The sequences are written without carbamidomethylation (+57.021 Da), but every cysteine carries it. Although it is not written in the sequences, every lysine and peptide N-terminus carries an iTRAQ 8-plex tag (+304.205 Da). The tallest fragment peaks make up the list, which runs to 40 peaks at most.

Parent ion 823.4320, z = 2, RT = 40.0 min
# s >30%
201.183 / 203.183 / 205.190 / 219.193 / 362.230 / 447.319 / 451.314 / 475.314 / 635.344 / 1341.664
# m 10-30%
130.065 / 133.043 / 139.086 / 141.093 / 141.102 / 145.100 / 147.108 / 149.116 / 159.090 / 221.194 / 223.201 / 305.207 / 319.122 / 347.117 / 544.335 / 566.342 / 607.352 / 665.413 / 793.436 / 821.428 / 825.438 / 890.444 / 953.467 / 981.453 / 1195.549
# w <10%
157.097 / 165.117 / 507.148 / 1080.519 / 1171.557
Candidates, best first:
1. GICWCVDK (99%)
Molecular formula: C58[13C]14H116N18[15N]2O19S2 | Calculated monoisotopic mass: 1644.8577 Da | Mass error: -5.0 ppm | Bonds covered: 7 of 7 | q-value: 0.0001 | Protein: Insulin-like growth factor-binding protein 5 (IGFBP-5, M9UU16)
Matched peaks: 133.043 (Imm-C(cam)), 159.090 (Imm-W), 319.122 (internal CW-CO), 347.117 (internal CW), 362.230 (b1), 447.319 (a2), 451.314 (y1), 475.314 (b2), 507.148 (internal CWC), 566.342 (y2), 607.352 (a3), 635.344 (b3), 665.413 (y3), 821.428 (b4), 825.438 (y4), 981.453 (b5), 1080.519 (b6), 1171.557 (y6), 1195.549 (b7)

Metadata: Source organism: Capra hircus. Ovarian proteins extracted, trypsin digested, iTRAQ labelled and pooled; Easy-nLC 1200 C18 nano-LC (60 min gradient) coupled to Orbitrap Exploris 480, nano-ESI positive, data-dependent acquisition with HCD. Conditions of this sample: strain: Anhui white goat; material: ovary; itraq mix: prepubertal and pubertal ovaries. Digestion protease: trypsin.